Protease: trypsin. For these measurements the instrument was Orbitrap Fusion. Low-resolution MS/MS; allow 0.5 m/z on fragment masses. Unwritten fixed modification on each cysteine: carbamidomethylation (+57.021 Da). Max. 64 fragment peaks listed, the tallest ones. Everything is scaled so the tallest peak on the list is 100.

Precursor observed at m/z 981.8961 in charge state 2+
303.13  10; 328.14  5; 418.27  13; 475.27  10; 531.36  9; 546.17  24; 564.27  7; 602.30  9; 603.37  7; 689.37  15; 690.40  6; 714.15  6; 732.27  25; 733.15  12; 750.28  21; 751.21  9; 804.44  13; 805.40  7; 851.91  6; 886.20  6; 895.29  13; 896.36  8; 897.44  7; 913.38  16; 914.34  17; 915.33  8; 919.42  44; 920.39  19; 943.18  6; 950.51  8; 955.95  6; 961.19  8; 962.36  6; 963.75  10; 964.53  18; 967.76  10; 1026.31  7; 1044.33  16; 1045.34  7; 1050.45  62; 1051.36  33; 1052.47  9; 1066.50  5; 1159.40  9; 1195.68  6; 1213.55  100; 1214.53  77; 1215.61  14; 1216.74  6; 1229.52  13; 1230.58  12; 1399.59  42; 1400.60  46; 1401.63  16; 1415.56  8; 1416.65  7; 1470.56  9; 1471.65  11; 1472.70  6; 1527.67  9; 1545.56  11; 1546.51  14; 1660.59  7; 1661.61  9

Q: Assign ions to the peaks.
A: 303.13 (y(2) +QR), 418.27 (y(3) +D), 531.36 (y(4) +L), 602.30 (y(5) +A), 689.37 (y(6) +S), 804.44 (y(7) +D), 919.42 (y(8) +D), 1050.45 (y(9) +M), 1213.55 (y(10) +Y), 1399.59 (y(11) +W), 1470.56 (y(12) +A), 564.27 (b(5)), 750.28 (b(6) +W), 913.38 (b(7) +Y), 1044.33 (b(8) +M), 1159.40 (b(9) +D), 1545.56 (b(13)), 1660.59 (b(14) +D), 475.27 (b(4)-H2O), 546.17 (b(5)-H2O), 732.27 (b(6)-H2O), 895.29 (b(7)-H2O), 1026.31 (b(8)-H2O), 1415.56 (b(12)-NH3), 1527.67 (b(13)-H2O), 690.40 (y(6) 13C), 733.15 (b(6)-H2O 13C), 751.21 (b(6) 13C), 805.40 (y(7) 13C), 920.39 (y(8) 13C), 1045.34 (b(8) 13C), 1051.36 (y(9) 13C), 1214.53 (y(10) 13C), 1400.60 (y(11) 13C), 1416.65 (b(12)-NH3 13C), 1661.61 (b(14) 13C)

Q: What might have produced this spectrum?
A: ESM(ox)EAWYMDDSALDQR
Confidence: near certain, 99%